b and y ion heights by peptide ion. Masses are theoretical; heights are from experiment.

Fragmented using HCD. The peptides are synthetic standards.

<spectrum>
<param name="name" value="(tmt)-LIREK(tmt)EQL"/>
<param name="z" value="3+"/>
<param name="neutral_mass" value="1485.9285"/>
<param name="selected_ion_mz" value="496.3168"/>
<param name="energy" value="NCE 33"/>
<mz>132.102 260.160 306.723 343.254 371.245 456.338 516.306 572.848 614.395 746.461 875.504</mz>
<intensity>0.43 0.24 0.29 0.90 0.29 0.76 0.14 1.00 0.43 0.24 0.19</intensity>
<ion>"y1" "y2" "b3 2+" "b1" "b4 2+" "b2" "y6 2+" "y7 2+" "b6 2+" "y4" "y5"</ion>
</spectrum>

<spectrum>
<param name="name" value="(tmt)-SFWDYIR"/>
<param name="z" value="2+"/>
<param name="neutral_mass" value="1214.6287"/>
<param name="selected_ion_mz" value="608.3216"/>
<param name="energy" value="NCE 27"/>
<mz>175.119 288.203 317.202 451.266 464.271 566.293 650.350 752.373 765.377 899.441 928.440 1041.524</mz>
<intensity>0.40 0.02 0.07 1.00 0.04 0.02 0.02 0.01 0.53 0.02 0.11 0.08</intensity>
<ion>"y1" "y2" "b1" "y3" "b2" "y4" "b3" "y5" "b4" "y6" "b5" "b6"</ion>
</spectrum>

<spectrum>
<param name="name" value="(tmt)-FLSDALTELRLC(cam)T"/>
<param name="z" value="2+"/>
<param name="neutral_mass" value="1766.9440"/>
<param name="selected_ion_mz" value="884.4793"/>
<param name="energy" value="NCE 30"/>
<mz>280.096 377.239 393.180 490.323 549.281 577.355 662.365 688.393 692.382 744.935 763.419 791.408 824.950 876.503 892.456 977.551 1005.540 1076.577 1106.593 1191.604 1219.677 1278.636 1391.720</mz>
<intensity>0.11 0.55 0.05 0.40 0.07 0.14 0.71 0.29 1.00 0.08 0.22 0.08 0.29 0.38 0.14 0.13 0.12 0.84 0.45 0.12 0.08 0.34 0.30</intensity>
<ion>"y2" "b1" "y3" "b2" "y4" "b3" "y5" "b10 2+" "b4" "b11 2+" "b5" "y6" "b12 2+" "b6" "y7" "b7" "y8" "y9" "b8" "y10" "b9" "y11" "y12"</ion>
</spectrum>

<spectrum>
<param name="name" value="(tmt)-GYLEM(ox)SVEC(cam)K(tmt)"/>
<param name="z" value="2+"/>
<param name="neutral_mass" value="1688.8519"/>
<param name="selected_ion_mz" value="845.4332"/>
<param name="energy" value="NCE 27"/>
<mz>287.192 376.276 450.255 536.306 563.339 665.349 692.382 764.417 851.449</mz>
<intensity>0.50 0.75 0.75 1.00 0.75 0.75 1.00 0.25 0.50</intensity>
<ion>"b1" "y1" "b2" "y2" "b3" "y3" "b4" "y4" "y5"</ion>
</spectrum>

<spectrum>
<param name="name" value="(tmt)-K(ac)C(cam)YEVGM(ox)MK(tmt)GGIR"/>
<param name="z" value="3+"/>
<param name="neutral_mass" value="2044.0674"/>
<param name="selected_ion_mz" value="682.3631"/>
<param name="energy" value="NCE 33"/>
<mz>175.119 288.203 345.224 380.256 400.276 402.246 426.710 445.776 504.755 547.804 560.306 597.338 723.370 823.407 852.412 879.443 935.985 951.481 1008.502</mz>
<intensity>1.00 0.10 0.22 0.13 0.64 0.17 0.19 0.20 0.12 0.12 0.31 0.55 0.23 0.24 0.83 0.13 0.33 0.17 0.10</intensity>
<ion>"y1" "y2" "y3" "y5 2+" "b1" "y4" "b4 2+" "y6 2+" "b6 2+" "y8 2+" "b2" "y9 2+" "b3" "y12 2+" "b4" "b11 2+" "b12 2+" "b5" "b6"</ion>
</spectrum>

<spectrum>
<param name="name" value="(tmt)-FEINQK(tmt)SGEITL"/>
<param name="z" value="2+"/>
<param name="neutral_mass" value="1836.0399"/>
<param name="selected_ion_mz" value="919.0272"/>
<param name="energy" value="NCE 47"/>
<mz>132.102 233.150 377.239 506.281 609.866 619.365 653.382 681.893 733.408 746.414 861.467 976.588 1104.646</mz>
<intensity>0.03 0.05 0.55 1.00 0.03 0.19 0.03 0.03 0.25 0.04 0.12 0.01 0.02</intensity>
<ion>"y1" "y2" "b1" "b2" "b6 2+" "b3" "b7 2+" "b8 2+" "b4" "b9 2+" "b5" "y7" "y8"</ion>
</spectrum>